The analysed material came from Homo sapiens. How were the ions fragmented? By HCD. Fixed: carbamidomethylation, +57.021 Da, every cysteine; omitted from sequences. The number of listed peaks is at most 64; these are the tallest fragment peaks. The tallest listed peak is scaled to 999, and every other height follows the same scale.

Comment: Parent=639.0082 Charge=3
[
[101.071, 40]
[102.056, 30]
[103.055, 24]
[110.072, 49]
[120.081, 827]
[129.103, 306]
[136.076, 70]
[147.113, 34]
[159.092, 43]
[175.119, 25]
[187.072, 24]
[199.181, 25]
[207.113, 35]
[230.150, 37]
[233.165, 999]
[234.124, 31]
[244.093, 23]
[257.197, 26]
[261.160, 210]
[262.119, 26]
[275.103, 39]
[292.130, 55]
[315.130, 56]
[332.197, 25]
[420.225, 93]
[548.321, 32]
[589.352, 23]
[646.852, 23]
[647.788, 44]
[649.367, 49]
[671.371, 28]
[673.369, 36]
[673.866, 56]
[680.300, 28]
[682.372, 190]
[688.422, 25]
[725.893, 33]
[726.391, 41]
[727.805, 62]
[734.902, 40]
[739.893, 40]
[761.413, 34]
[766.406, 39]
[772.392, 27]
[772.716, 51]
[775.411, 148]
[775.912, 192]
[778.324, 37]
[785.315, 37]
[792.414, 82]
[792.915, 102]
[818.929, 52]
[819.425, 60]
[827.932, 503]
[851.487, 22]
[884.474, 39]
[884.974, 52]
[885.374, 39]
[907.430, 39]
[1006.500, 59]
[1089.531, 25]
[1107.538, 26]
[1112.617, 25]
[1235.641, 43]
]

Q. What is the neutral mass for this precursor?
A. 1914.003 Da; that is (m/z − 1.00728) times 3.

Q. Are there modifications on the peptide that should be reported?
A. The answer is no.

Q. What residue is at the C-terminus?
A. S = serine.

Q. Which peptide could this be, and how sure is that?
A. FIADQLDHLNVTKKWS (confident, 99%)

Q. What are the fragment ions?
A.
mz,ion
292.130,y2
420.225,y3
548.321,y4
649.367,y5
1112.617,y9
734.902,y12^2+
792.414,y13^2+
827.932,y14^2+
884.474,y15^2+
261.160,b2
332.197,b3
725.893,y12-18^2+
726.391,y12-17^2+
818.929,y14-18^2+
819.425,y14-17^2+
739.893,b13-17^2+
233.165,a2
187.072,internal AD
230.150,internal TK
244.093,internal DQ
257.197,internal KK
315.130,internal ADQ
101.071,Q immonium
110.072,H immonium
120.081,F immonium
159.092,W immonium
792.915,y13^2+ isotope
884.974,y15^2+ isotope

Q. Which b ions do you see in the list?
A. b2 and b3.

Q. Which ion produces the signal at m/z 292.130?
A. The peak at m/z 292.130 is assigned to y2, which represents the last 2 residues (WS), charge 1+.

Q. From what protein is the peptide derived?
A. Large ribosomal subunit protein mL63 (MRPL57, Q9BQC6), residues 87 to 102.